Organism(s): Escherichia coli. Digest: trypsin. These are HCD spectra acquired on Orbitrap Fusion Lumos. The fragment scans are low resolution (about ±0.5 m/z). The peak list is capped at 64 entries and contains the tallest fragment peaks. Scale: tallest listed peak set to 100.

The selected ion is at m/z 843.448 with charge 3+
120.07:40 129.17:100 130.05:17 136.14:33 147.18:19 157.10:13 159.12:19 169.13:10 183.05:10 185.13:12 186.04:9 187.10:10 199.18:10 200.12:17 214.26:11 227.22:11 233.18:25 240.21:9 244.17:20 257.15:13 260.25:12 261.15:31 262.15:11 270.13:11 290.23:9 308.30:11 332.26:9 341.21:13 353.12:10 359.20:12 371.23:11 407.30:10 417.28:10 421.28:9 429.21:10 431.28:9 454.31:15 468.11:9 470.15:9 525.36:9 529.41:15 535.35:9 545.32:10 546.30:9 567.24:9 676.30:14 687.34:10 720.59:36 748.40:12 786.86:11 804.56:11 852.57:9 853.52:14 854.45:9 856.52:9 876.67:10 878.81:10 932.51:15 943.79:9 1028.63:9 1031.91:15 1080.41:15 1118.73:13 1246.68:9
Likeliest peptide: LAKDDAEKYQTFWQQFGLVLK
Certainty: 99%
PTMs: none | Calculated monoisotopic mass: 2527.3111 Da | Taxon: Escherichia coli | Neutral mass: 2527.322 Da
Assigned peaks: 147.18 is y1 | 260.25 is y2 | 359.20 is y3 | 529.41 is y5 | 676.30 is y6 | 804.56 is y7 | 932.51 is y8 | 1118.73 is y9 | 748.40 is y12++ | 185.13 is b2 | 129.17 is y1-H2O | 341.21 is y3-H2O | 454.31 is y4-H2O | 525.36 is b5-H2O | 853.52 is b8-H2O | 157.10 is a2 or b3++ | 120.07 is F immonium | 136.14 is Y immonium | 159.12 is W immonium | 854.45 is b8-H2O iso1